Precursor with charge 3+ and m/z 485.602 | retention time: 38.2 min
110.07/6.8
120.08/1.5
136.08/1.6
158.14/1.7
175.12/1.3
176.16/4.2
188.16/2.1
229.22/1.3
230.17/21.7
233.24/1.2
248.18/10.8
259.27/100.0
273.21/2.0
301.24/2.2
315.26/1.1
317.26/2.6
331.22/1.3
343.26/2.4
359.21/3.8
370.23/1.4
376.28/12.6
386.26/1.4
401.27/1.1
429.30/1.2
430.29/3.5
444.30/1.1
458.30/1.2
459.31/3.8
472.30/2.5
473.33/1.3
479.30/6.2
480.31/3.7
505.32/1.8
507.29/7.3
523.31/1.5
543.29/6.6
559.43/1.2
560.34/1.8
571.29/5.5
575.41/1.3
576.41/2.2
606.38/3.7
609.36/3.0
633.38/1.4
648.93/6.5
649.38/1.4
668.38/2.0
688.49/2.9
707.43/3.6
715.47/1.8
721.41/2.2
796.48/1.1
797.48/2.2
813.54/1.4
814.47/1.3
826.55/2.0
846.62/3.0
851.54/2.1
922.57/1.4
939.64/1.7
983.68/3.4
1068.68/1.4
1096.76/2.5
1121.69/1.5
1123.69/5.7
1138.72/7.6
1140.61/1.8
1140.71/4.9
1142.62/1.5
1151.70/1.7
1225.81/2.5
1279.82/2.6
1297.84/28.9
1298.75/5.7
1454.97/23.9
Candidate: [TMT6plex]-M[Oxidation]GHITFM[Oxidation]K[TMT6plex], probability 90%
Mods: a TMT 6/10/11-plex tag on the N-terminus, oxidation on M1, oxidation on M7 and a TMT 6/10/11-plex tag on K8
Chemical formula: C59[13C]8H109N13[15N]2O16S2
Theoretical neutral mass: 1453.7827 Da
Intensity explained: 20%
Protein: N5-carboxyaminoimidazole ribonucleotide synthase (purK, P12045)
Precursor neutral mass: 1453.784 Da
Residues the ladder does not order: M1-H3, I4-F6
Interpreted peaks: Imm-H = 110.07; Imm-F = 120.08; whole tag = 230.17; b2-CH4SO = 370.23; y1 = 376.28; y2-CH4SO = 459.31; b3-CH4SO = 507.29; y2 = 523.31; a3 = 543.29; b3 = 571.29; y3-CH4SO = 606.38; y4-CH4SO = 707.43

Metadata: The analysed material came from Bacillus subtilis PY79. The sample: strain: PY79; material: mature spores; extract: high pH reversed-phase peptide fraction; fraction: 6. The sample was digested using trypsin. What were the spectra measured on? Orbitrap Fusion.